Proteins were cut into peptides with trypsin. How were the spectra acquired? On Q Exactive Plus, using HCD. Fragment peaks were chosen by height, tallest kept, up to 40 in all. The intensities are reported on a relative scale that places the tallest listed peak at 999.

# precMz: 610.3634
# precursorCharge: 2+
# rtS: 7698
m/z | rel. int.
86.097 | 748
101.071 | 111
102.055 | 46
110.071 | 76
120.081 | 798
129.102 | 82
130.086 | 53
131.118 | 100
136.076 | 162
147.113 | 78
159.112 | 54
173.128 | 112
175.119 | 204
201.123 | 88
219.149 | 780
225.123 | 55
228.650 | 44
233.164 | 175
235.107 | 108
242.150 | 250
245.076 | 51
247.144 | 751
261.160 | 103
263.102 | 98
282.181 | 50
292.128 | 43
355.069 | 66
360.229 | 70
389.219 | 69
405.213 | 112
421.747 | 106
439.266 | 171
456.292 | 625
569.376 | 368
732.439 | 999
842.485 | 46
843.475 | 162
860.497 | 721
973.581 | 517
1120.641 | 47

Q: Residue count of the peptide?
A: Residues: 10.

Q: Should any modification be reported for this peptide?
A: The answer is no.

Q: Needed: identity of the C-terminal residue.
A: Arginine [R].

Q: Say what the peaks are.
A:
y1	175.119
y4	456.292
y5	569.376
y6	732.439
y7	860.497
y8	973.581
y9	1120.641
b2	247.144
b3	360.229
y4-17	439.266
b7-18	843.475
a2	219.149
int FL-28	233.164
int LQ	242.150
int FL	261.160
int LPA	282.181
int QY	292.128
int FLQ	389.219
int LQY	405.213
imm. L/I	86.097
imm. Q	101.071
imm. F	120.081
imm. Y	136.076

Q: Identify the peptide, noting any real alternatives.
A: VFLQYLPAIR [secure, 99%]

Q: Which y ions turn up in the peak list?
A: y1, y4, y5, y6, y7, y8 and y9.